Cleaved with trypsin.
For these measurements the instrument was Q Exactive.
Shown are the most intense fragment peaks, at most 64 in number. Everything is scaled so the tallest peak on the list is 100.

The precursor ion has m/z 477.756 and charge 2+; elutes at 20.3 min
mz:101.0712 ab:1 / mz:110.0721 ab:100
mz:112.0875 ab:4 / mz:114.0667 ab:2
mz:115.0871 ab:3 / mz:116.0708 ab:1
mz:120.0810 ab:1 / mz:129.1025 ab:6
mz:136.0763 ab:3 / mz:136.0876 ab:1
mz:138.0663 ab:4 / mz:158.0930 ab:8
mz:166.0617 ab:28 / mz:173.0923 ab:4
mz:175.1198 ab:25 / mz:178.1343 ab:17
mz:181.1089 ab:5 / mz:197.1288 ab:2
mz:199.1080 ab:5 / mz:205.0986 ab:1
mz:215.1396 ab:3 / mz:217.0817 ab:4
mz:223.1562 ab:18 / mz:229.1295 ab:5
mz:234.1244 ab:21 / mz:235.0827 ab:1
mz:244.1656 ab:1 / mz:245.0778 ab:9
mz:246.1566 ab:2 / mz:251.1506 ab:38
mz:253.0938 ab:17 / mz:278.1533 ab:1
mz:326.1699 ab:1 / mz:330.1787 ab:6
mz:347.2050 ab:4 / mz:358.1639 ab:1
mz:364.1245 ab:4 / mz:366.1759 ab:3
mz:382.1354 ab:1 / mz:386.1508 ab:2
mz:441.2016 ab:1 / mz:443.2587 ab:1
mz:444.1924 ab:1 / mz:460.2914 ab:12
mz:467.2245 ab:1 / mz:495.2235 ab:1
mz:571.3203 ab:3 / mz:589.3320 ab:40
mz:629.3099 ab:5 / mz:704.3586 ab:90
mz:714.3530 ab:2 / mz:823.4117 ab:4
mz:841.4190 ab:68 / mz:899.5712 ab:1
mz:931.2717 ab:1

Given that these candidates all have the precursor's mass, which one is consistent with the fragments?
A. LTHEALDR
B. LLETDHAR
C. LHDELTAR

C
Matched b and y ions per candidate: 3 for A, 3 for B and 10 for C.

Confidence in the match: confident, 99%
Explained peaks:
110.0721: imm H
112.0875: imm R-NH3
158.0930: y1-NH3
173.0923: internal TA
175.1198: y1
197.1288: internal LT-H2O
215.1396: internal LT
217.0817: internal DE-CO
223.1562: a2
229.1295: y2-NH3
245.0778: internal DE
246.1566: y2
251.1506: b2
253.0938: internal HD
330.1787: y3-NH3
347.2050: y3
358.1639: internal DEL
364.1245: internal HDE-H2O
366.1759: b3
382.1354: internal HDE
443.2587: y4-NH3
460.2914: y4
467.2245: a4
495.2235: b4
571.3203: y5-H2O
589.3320: y5
704.3586: y6
823.4117: y7-H2O
841.4190: y7